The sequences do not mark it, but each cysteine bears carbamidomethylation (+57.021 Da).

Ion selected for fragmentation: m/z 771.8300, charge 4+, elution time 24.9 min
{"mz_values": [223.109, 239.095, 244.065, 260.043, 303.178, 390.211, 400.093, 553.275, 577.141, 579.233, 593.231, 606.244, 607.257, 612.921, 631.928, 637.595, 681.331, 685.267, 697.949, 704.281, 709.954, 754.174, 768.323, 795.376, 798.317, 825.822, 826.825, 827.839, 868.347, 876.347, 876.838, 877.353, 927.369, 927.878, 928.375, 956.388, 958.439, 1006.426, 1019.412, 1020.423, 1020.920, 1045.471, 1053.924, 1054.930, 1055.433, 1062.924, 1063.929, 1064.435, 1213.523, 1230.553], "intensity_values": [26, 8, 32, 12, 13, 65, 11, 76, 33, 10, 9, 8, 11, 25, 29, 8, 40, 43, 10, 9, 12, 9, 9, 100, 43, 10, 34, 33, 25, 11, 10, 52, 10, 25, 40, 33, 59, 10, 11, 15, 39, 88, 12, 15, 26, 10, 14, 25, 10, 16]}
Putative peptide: CDN[Ammonia-loss]CRRPGGEPSPEGTTGQSYNQYSQR [65%]
Observed mass: 3083.291 Da
Annotation: y2 303.178; y3 390.211; y4 553.275; b10 2+ 593.231; y10-NH3 2+ 607.257; y5 681.331; b12 2+ 685.267; y6 795.376; b14 2+ 798.317; b15 2+ 826.825; b16-H2O 2+ 868.347; b16 2+ 877.353; b17 2+ 927.878; b17 2+ 13C 928.375; b18 2+ 956.388; y7 958.439; y18-NH3 2+ 1006.426; b19 2+ 1020.423; y8 1045.471; b20-H2O 2+ 1054.930; b20-NH3 2+ 1055.433; b20 2+ 1063.929; b20 2+ 13C 1064.435; y10-NH3 1213.523; y10 1230.553

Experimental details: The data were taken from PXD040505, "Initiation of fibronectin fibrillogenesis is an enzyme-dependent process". Organism: Homo sapiens. Proteins reduced with DTT, alkylated with iodoacetamide, trypsin digested in solution or in gel; C18 desalting; reverse-phase nanoLC on a Reprosil capillary; Q Exactive Plus or HF, positive mode, top 10 or top 18 HCD; MaxQuant or Andromeda search with lysine oxidation as a variable modification. Digestion was done with trypsin. Fragmentation was done with HCD.